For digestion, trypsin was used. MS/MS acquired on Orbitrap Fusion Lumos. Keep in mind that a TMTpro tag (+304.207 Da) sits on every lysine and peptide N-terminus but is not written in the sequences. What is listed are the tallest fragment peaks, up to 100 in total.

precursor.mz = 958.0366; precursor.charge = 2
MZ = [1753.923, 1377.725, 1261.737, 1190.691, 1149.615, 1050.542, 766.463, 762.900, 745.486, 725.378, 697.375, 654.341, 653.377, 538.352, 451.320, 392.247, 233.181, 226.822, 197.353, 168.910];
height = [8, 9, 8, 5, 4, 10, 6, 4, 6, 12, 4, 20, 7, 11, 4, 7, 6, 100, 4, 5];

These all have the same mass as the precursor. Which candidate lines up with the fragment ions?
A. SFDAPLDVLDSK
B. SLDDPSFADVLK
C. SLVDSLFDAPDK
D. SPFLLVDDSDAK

A
b and y ions with a match: 12 for A, 2 for B, 2 for C and 2 for D.

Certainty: 0.99
Marked peaks: 392.247 -> b1, 451.320 -> y1, 538.352 -> y2, 653.377 -> y3, 654.341 -> b3, 725.378 -> b4, 766.463 -> y4, 1050.542 -> b7, 1149.615 -> b8, 1190.691 -> y8, 1261.737 -> y9, 1377.725 -> b10